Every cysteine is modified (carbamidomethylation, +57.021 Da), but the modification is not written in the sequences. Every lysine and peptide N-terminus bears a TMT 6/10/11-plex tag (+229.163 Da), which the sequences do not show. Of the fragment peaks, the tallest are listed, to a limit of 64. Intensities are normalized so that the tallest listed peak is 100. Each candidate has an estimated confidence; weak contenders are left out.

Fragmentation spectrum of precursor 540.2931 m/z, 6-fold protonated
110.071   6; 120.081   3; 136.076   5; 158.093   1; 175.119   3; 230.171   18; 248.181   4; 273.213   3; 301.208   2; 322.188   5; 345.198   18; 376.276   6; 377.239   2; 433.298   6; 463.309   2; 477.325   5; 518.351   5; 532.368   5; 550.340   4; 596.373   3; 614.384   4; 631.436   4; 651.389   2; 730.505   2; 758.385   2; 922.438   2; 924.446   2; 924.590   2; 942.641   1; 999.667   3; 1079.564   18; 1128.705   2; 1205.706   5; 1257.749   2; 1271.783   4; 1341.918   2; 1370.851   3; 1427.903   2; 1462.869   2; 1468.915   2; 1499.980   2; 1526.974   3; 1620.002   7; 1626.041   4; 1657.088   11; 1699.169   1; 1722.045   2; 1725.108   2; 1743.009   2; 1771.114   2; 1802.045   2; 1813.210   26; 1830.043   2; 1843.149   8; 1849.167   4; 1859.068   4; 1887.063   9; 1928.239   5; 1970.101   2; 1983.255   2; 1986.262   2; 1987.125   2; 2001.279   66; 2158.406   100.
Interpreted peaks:
376.276 → y1 +K
477.325 → y2 +T
614.384 → y3 +H
942.641 → b4
999.667 → b5 +G
1128.705 → b6 +E
1257.749 → b7 +E
1743.009 → b11
1830.043 → b12 +S
1887.063 → b13 +G
596.373 → y3-H2O
463.309 → b4-NH3²⁺
1970.101 → b14-CH4SO
1802.045 → a12
1859.068 → a13
110.071 → immonium H
230.171 → whole tag
Top hit: KLLEGEESRLESGM[+15.9949]QNM[+15.9949]SIHTK
Confidence: 90%
Molecular formula: C128[13C]12H237N34[15N]3O45S2
Calculated monoisotopic mass: 3235.7149 Da
Mass error: +0.0 ppm
Share of listed intensity explained: 16%
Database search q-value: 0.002
From protein: Keratin, type II cytoskeletal 8 (KRT8, P05787)
Protein positions: 393-414
Stretches of unproven order: K1-E4, S8-E11, M14-I19

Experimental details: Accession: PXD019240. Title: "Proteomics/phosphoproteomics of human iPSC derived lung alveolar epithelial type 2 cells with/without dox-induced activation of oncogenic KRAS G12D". Sample from Homo sapiens. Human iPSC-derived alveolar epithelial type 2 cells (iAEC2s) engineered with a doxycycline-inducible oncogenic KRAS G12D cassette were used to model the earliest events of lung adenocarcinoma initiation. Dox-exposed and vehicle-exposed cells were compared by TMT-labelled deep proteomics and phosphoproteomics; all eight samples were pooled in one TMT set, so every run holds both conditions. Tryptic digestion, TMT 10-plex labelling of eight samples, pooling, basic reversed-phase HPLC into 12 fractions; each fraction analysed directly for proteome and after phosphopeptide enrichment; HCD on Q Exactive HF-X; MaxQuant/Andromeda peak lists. The enzyme used for digestion was trypsin. Tandem mass spectra were obtained on Q Exactive HF-X. The software merged each recognised isotope cluster into one peak at charge 1.